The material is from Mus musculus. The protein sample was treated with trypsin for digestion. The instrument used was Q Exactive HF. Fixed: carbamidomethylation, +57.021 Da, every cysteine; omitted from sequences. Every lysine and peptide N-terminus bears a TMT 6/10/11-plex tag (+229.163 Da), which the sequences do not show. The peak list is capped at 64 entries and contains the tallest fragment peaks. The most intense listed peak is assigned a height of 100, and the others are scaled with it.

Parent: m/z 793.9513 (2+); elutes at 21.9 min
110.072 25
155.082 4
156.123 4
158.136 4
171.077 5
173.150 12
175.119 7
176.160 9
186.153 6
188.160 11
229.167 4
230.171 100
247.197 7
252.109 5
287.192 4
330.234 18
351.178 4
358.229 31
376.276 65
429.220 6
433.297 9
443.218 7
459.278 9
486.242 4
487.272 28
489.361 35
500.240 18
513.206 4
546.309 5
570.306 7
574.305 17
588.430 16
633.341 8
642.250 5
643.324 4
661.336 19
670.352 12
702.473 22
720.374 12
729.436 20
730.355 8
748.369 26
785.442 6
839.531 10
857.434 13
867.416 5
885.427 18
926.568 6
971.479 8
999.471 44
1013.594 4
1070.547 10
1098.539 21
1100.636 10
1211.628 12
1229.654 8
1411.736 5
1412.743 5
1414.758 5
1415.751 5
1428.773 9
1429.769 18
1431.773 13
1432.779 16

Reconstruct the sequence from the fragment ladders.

Precursor neutral mass is 1585.888 Da (m/z 793.9513, charge state 2+).

The y-ion series, read from the C-terminus, with a start of 19.018 (water plus a proton):
y1 376.276: +357.258 = K(+229.16)
y2 489.361: +113.085 = L/I
y3 588.430: +99.069 = V
y4 702.473: +114.043 = N
y5 839.531: +137.058 = H
y6 926.568: +87.037 = S
y7 1013.594: +87.026 = S
y8 1100.636: +87.042 = S
Last y ion to MH+: 486.26 = maybe C(+57.02) + P, or E + Q, after taking off the terminal +229.16; order not shown

b series, read from the N-terminus, starting from a proton (1.007):
b1 358.229: +357.222 = Q with the terminal +229.16
b2 487.272: +129.043 = E
b3 574.305: +87.033 = S
b4 661.336: +87.031 = S
b5 748.369: +87.033 = S
b6 885.427: +137.058 = H
b7 999.471: +114.044 = N
b8 1098.539: +99.068 = V
b9 1211.628: +113.089 = L/I
MH+ minus water minus the last b ion: 357.26 = K(+229.16)

It matches QESSSHNVIK, which is 1585.883 Da by calculation. Caveat: nothing in these steps tells L from I.

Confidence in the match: almost certain, 99%
Annotated peaks: 376.276 = y1 +K; 489.361 = y2 +I; 588.430 = y3 +V; 702.473 = y4 +N; 839.531 = y5 +H; 926.568 = y6 +S; 1013.594 = y7 +S; 1100.636 = y8 +S; 358.229 = b1 +Q; 487.272 = b2 +E; 574.305 = b3 +S; 661.336 = b4 +S; 748.369 = b5 +S; 885.427 = b6 +H; 443.218 = b6(2+); 999.471 = b7 +N; 500.240 = b7(2+); 1098.539 = b8 +V; 1211.628 = b9 +I; 643.324 = b4-H2O; 730.355 = b5-H2O; 867.416 = b6-H2O; 330.234 = a1; 459.278 = a2; 546.309 = a3; 633.341 = a4; 720.374 = a5; 857.434 = a6; 971.479 = a7; 1070.547 = a8; 785.442 = precursor-NH3(2+); 252.109 = int. HN; 351.178 = int. HNV; 110.072 = Imm-H; 230.171 = tag ion